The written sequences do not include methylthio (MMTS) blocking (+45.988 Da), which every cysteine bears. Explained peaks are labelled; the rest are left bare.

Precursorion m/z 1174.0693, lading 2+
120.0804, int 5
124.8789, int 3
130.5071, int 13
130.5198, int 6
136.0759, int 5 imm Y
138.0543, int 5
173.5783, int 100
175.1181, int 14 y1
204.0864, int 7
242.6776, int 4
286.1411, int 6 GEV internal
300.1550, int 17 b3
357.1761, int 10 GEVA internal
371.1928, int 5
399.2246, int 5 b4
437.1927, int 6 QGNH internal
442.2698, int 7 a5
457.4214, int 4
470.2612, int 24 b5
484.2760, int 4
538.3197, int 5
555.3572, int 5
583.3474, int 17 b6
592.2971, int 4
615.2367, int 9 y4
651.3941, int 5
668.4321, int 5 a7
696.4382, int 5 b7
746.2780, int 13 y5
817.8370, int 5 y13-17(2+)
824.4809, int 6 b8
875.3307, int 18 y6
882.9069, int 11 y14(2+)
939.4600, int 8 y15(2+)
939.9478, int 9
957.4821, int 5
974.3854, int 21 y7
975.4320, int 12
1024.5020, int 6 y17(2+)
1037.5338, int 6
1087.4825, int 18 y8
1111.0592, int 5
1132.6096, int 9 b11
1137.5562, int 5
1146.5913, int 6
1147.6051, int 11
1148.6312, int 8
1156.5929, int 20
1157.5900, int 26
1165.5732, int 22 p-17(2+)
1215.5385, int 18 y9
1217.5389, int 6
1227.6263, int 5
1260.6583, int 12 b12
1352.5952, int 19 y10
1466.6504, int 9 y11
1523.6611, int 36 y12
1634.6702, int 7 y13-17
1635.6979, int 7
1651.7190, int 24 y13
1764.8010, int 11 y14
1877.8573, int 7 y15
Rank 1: LGEVALLQGNHQIVEMCYQR
Estimated confidence: high
Monoisotopic mass: 2346.1283 Da | Cleavages seen: 15 of 19 | Protein: Coatomer subunit alpha (Copa, Q8CIE6) | Location: 677-696 | Precursor neutral mass: 2346.124 Da | Order not shown by the fragments: L1-E3, C17-Q19

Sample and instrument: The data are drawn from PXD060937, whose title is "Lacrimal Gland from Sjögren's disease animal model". The sample is from Mus musculus. Recorded for this sample: material: lacrimal gland; strain: NOR/LtJ (NOD-derived); health: Sjögren's disease model (dry eye); time: 38 weeks of age; extract: urea lysate, S-Trap tryptic digest. Peptides were generated by digestion with trypsin. The measurements used Orbitrap Fusion ETD as the mass spectrometer and HCD for fragmentation.